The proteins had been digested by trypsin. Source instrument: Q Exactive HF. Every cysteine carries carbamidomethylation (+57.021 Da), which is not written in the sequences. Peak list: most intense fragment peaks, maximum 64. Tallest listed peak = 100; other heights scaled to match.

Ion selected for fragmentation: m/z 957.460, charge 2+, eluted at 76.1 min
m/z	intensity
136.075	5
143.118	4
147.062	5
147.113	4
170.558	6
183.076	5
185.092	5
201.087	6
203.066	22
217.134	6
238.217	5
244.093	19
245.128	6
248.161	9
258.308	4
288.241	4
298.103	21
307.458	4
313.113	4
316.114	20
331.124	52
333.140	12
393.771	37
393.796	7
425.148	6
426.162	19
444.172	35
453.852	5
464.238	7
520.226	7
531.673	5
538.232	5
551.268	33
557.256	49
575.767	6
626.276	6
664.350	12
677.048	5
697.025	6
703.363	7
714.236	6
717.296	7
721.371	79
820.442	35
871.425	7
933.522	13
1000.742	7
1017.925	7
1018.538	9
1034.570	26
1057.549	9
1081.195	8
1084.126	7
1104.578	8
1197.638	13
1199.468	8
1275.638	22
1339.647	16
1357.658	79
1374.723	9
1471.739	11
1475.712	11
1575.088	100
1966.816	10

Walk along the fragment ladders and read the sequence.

Converting the precursor at m/z 957.460 (2+) to neutral mass gives 1912.905 Da.

We read the y series from the C-terminus, starting from water plus a proton (19.018):
y1 147.113: +128.095 = K
y2 248.161: +101.048 = T
y4 464.238: +216.077 = a gap that could be D + T, or E + S
y5 551.268: +87.030 = S
y6 664.350: +113.082 = L/I
y7 721.371: +57.021 = G
y8 820.442: +99.071 = V
y9 933.522: +113.080 = L/I
y10 1034.570: +101.048 = T
y11 1197.638: +163.068 = Y
y12 1357.658: +160.020 = C(+57.02)
Intact peptide (MH+) less the final y ion: 556.25 = an unassigned stretch

Stepping through the b ions from the N-terminus, beginning from a proton (1.007):
b2 201.087: +200.080 = a gap that could be A + E
b3 316.114: +115.027 = D
b4 444.172: +128.058 = Q
b5 557.256: +113.084 = L/I
b6 717.296: +160.040 = C(+57.02)

That gives [gap 200.080]DQLCYTLVGLS[gap 216.077]TK; these steps do not settle the rest. Mass does not tell L from I, so L stands for either.

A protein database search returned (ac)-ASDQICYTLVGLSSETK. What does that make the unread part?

200.080: (ac)-AS, 200.080 by calculation
216.077: SE, 216.075 by calculation
Total: 1912.909 Da calculated, 1912.905 Da from the precursor.

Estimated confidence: 0.99
Ions assigned: 721.37 [y7], 1357.66 [y12], 331.12 [SDQ internal], 557.26 [b5], 820.44 [y8], 444.17 [b4], 551.27 [y5], 1034.57 [y10], 203.07 [SD internal], 298.10 [b3-H2O], 316.11 [b3], 244.09 [DQ internal], 426.16 [b4-H2O], 1339.65 [y12-H2O], 933.52 [y9], 1197.64 [y11], 664.35 [y6], 248.16 [y2], 703.36 [y7-H2O], 717.30 [b6], 464.24 [y4], 425.15 [CYT internal], 201.09 [b2], 538.23 [ICYT internal], 183.08 [b2-H2O], 136.08 [immonium Y], 313.11 [SDQ-H2O internal], 147.11 [y1]